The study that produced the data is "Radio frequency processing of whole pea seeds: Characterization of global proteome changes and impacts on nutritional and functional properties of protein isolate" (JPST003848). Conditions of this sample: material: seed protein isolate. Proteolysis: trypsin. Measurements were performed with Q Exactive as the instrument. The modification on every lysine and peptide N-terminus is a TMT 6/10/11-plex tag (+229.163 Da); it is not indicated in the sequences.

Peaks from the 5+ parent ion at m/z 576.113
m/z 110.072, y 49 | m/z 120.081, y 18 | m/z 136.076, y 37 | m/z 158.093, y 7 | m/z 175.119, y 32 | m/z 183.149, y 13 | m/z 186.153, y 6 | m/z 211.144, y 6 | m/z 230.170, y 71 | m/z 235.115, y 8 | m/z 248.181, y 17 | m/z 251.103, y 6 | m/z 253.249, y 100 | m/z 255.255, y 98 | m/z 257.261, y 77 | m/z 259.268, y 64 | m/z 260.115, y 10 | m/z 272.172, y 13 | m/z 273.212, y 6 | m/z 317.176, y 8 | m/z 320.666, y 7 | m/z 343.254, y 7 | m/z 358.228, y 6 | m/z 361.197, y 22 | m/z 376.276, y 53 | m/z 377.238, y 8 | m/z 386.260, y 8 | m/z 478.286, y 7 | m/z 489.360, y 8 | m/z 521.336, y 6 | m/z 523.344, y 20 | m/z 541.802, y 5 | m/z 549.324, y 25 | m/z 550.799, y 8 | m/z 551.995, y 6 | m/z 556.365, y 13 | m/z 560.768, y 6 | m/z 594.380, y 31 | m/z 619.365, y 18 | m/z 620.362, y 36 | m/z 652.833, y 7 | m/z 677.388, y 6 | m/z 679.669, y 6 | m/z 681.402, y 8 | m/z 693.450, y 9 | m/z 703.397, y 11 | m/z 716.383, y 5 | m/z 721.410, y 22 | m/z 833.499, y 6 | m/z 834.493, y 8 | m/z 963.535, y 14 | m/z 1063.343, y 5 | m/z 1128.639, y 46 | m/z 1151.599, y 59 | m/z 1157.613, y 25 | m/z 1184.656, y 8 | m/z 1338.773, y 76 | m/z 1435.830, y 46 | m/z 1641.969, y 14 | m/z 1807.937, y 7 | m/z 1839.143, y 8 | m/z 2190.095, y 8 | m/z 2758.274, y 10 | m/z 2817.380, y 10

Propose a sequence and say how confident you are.
FTAATLEHGM(+15.99)HPPISPKPEWR
ID confidence: 99%

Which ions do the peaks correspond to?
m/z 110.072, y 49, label immonium H | m/z 120.081, y 18, label immonium F | m/z 136.076, y 37, label none | m/z 158.093, y 7, label y1-17 | m/z 175.119, y 32, label y1 | m/z 183.149, y 13, label none | m/z 186.153, y 6, label none | m/z 211.144, y 6, label none | m/z 230.170, y 71, label tag ion | m/z 235.115, y 8, label none | m/z 248.181, y 17, label none | m/z 251.103, y 6, label none | m/z 253.249, y 100, label none | m/z 255.255, y 98, label none | m/z 257.261, y 77, label none | m/z 259.268, y 64, label none | m/z 260.115, y 10, label none | m/z 272.172, y 13, label none | m/z 273.212, y 6, label none | m/z 317.176, y 8, label none | m/z 320.666, y 7, label none | m/z 343.254, y 7, label none | m/z 358.228, y 6, label none | m/z 361.197, y 22, label y2 | m/z 376.276, y 53, label none | m/z 377.238, y 8, label b1 | m/z 386.260, y 8, label none | m/z 478.286, y 7, label b2 | m/z 489.360, y 8, label none | m/z 521.336, y 6, label none | m/z 523.344, y 20, label none | m/z 541.802, y 5, label b8-18^2+ | m/z 549.324, y 25, label b3 | m/z 550.799, y 8, label b8^2+ | m/z 551.995, y 6, label none | m/z 556.365, y 13, label none | m/z 560.768, y 6, label none | m/z 594.380, y 31, label none | m/z 619.365, y 18, label none | m/z 620.362, y 36, label b4 | m/z 652.833, y 7, label b10^2+ | m/z 677.388, y 6, label none | m/z 679.669, y 6, label none | m/z 681.402, y 8, label none | m/z 693.450, y 9, label none | m/z 703.397, y 11, label b5-18 | m/z 716.383, y 5, label none | m/z 721.410, y 22, label b5 | m/z 833.499, y 6, label none | m/z 834.493, y 8, label b6 | m/z 963.535, y 14, label b7 | m/z 1063.343, y 5, label none | m/z 1128.639, y 46, label y7 | m/z 1151.599, y 59, label none | m/z 1157.613, y 25, label b9 | m/z 1184.656, y 8, label none | m/z 1338.773, y 76, label y9 | m/z 1435.830, y 46, label y10 | m/z 1641.969, y 14, label none | m/z 1807.937, y 7, label none | m/z 1839.143, y 8, label none | m/z 2190.095, y 8, label none | m/z 2758.274, y 10, label none | m/z 2817.380, y 10, label none

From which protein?
phosphoenolpyruvate carboxylase (KIW84_044165, A0A9D5ASN8, Pisum sativum), residues 733 to 753 (not unique: other genes encoding it, 1).

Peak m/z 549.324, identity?
The peak at m/z 549.324 is b3: the first 3 residues (FTA), charge 1+.